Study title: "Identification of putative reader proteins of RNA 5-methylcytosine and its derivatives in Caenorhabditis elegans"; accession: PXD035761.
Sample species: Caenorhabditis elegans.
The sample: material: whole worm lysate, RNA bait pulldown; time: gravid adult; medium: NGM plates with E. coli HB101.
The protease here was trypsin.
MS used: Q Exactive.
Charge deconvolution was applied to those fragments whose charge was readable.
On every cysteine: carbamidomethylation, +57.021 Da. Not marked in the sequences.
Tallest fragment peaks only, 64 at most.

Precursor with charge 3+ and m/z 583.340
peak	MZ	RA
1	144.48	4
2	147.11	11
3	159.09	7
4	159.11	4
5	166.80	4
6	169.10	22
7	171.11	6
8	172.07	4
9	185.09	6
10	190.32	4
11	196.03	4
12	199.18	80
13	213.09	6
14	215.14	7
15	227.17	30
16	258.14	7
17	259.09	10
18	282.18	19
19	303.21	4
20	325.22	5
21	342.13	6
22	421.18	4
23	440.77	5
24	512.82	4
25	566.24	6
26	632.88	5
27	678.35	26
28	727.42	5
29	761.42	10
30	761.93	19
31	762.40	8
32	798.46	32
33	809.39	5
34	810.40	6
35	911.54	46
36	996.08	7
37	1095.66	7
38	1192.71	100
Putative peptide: IIEEAPAIIASSHIRK
Assignment confidence: confident
Modifications: none; Chemical formula: C78H134N22O23; Monoisotopic mass: 1746.9992 Da; Intensity explained: 70%; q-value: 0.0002; Protein match: Acetyl-CoA carboxylase (pod-2, H2L0M0); Measured neutral mass: 1746.998 Da; Residues whose order the peaks leave open: E3-A5, S11-I14
Fragment ions:
147.11  y1 +K
303.21  y2 +R
727.42  y6
798.46  y7 +A
911.54  y8 +I
512.82  y9++ +I
1095.66  y10 +A
1192.71  y11 +P
761.42  y14++ +EEA
227.17  b2 +II
199.18  a2
169.10  int. AP
259.09  int. EE
282.18  int. PAI